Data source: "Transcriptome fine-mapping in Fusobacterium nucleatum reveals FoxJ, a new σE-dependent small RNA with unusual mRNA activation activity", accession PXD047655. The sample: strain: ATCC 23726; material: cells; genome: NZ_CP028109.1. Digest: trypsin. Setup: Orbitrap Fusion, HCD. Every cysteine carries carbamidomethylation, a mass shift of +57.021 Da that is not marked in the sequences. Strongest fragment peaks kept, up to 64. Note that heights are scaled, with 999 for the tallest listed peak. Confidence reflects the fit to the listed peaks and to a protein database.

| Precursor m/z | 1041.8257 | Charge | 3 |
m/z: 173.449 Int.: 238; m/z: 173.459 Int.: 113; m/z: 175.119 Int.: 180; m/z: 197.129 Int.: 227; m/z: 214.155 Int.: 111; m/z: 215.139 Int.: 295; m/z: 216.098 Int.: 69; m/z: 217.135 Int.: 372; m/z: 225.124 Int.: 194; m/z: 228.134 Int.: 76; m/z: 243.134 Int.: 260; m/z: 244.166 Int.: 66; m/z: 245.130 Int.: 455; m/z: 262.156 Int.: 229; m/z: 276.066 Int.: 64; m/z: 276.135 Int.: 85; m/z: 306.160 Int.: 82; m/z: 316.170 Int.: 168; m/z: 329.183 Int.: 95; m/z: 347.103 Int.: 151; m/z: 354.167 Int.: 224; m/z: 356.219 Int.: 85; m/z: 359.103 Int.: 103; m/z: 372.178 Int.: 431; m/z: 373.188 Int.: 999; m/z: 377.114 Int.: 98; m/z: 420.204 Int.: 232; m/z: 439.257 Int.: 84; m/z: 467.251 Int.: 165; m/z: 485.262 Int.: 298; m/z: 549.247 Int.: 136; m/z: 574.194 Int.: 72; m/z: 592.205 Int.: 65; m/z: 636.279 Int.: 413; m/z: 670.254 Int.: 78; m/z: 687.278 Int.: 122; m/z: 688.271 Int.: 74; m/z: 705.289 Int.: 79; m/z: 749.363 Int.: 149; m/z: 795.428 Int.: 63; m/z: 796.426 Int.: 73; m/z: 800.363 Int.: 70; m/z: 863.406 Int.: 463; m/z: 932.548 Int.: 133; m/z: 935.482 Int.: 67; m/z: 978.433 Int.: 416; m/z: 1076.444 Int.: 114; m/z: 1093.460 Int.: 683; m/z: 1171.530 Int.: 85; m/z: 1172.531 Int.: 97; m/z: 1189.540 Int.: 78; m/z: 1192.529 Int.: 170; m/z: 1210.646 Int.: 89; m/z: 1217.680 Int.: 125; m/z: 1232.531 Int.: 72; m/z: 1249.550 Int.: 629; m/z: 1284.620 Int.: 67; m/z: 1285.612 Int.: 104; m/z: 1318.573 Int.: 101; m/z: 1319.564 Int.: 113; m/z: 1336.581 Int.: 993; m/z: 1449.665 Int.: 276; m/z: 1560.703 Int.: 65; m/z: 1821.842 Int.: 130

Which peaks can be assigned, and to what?
175.119 = y1 | 306.160 = y2 | 420.204 = y3 | 549.247 = y4 | 636.279 = y5 | 749.363 = y6 | 863.406 = y7 | 978.433 = y8 | 1093.460 = y9 | 1192.529 = y10 | 1249.550 = y11 | 1336.581 = y12 | 1449.665 = y13 | 1821.842 = y16 | 243.134 = b2 | 372.178 = b3 | 485.262 = b4 | 1189.540 = b10 | 1232.531 = y11-17 | 1318.573 = y12-18 | 1319.564 = y12-17 | 1560.703 = y14-17 | 225.124 = b2-18 | 354.167 = b3-18 | 467.251 = b4-18 | 795.428 = b7-18 | 1171.530 = b10-18 | 1284.620 = b11-18 | 1285.612 = b11-17 | 215.139 = a2 | 216.098 = internal NT | 217.135 = internal PF-28 | 228.134 = internal LN | 245.130 = internal PF | 276.066 = internal CD | 276.135 = internal FQ | 329.183 = internal LNT | 356.219 = internal IEI | 359.103 = internal TCD-18 | 373.188 = internal PFQ | 377.114 = internal TCD | 1172.531 = b10-18 13C

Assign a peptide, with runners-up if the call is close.
  EIEILNTCDTLPFQISGVDDNLSENMR 0.99

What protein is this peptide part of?
Aspartate--tRNA ligase (aspS, D5RAA0), residues 101 to 127.

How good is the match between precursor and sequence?
Using the theoretical m/z of 1041.8252, one obtains an error of +0.5 ppm.